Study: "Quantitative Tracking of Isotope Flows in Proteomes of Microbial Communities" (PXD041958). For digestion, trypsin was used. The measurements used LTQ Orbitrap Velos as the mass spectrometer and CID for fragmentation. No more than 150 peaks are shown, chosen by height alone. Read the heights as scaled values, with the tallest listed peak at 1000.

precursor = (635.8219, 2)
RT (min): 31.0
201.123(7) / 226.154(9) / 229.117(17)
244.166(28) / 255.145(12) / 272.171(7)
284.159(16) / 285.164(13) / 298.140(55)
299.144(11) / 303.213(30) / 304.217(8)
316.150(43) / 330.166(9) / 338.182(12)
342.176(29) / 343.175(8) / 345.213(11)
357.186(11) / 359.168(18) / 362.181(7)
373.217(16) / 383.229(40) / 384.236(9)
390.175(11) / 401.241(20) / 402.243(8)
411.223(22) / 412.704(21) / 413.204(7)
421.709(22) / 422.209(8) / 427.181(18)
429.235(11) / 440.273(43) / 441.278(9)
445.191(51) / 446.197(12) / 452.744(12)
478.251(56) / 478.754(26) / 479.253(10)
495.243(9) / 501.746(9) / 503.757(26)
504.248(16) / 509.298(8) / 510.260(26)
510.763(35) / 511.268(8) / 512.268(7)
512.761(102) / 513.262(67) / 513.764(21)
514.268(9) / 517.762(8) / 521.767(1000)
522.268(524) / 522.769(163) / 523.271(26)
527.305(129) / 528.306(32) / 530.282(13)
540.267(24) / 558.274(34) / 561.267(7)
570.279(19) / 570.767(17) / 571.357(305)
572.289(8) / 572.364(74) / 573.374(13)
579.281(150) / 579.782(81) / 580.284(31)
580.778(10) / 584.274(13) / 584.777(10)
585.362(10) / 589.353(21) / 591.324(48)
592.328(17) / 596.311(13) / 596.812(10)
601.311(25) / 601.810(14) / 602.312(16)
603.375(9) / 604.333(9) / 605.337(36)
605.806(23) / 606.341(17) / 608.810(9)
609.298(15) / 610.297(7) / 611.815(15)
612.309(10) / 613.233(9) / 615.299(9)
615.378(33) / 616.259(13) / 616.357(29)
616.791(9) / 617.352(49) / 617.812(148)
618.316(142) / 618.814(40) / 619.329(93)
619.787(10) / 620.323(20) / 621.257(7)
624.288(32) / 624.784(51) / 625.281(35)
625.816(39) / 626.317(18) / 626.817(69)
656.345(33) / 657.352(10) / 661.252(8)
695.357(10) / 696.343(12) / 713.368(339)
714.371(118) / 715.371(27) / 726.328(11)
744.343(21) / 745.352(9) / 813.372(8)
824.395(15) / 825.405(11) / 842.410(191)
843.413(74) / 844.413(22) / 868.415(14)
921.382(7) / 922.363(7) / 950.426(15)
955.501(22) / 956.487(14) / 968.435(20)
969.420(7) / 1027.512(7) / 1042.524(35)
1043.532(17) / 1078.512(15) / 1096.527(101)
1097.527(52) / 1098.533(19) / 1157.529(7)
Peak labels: 303.213 -> y2 +KR; 440.273 -> y3 +H; 527.305 -> y4 +S; 656.345 -> y5 +E; 713.368 -> y6 +G; 357.186 -> y6^2; 842.410 -> y7 +E; 421.709 -> y7^2; 955.501 -> y8 +L; 478.251 -> y8^2; 1042.524 -> y9 +S; 521.767 -> y9^2; 579.281 -> y10^2 +D; 229.117 -> b2 +ID; 316.150 -> b3 +S; 429.235 -> b4 +L; 558.274 -> b5 +E; 615.299 -> b6 +G; 744.343 -> b7 +E; 968.435 -> b9 +SH; 1096.527 -> b10 +K; 509.298 -> y4-H2O; 695.357 -> y6-H2O; 696.343 -> y6-NH3; 824.395 -> y7-H2O; 412.704 -> y7-H2O^2; 512.761 -> y9-H2O^2; 570.279 -> y10-H2O^2; 570.767 -> y10-NH3^2; 298.140 -> b3-H2O; 411.223 -> b4-H2O; 540.267 -> b5-H2O; 726.328 -> b7-H2O; 950.426 -> b9-H2O; 1078.512 -> b10-H2O; 201.123 -> a2; 401.241 -> a4; 530.282 -> a5; 626.817 -> prec-H2O^2; 330.166 -> SLE internal; 445.191 -> DSLE internal; 299.144 -> b3-H2O M+1; 304.217 -> y2 M+1; 402.243 -> a4 M+1; 413.204 -> y7-H2O^2 M+1; 422.209 -> y7^2 M+1; 441.278 -> y3 M+1; 446.197 -> DSLE internal M+1; 478.754 -> y8^2 M+1; 479.253 -> y8^2 M+2; 513.262 -> y9-H2O^2 M+1; 513.764 -> y9-H2O^2 M+2; 514.268 -> y9-H2O^2 M+3; 522.268 -> y9^2 M+1; 522.769 -> y9^2 M+2; 523.271 -> y9^2 M+3; 528.306 -> y4 M+1; 579.782 -> y10^2 M+1; 580.284 -> y10^2 M+2; 657.352 -> y5 M+1; 714.371 -> y6 M+1; 715.371 -> y6 M+2; 745.352 -> b7 M+1; 825.405 -> y7-H2O M+1; 843.413 -> y7 M+1; 844.413 -> y7 M+2; 1043.532 -> y9 M+1; 1097.527 -> b10 M+1; 1098.533 -> b10 M+2
What it could be:
  IDSLEGESHKR: 99%
Mods: none
Formula: C52H87N17O20
Precursor error: -1.6 ppm
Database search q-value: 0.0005
Neutral mass: 1269.629 Da
Stretches of unproven order: none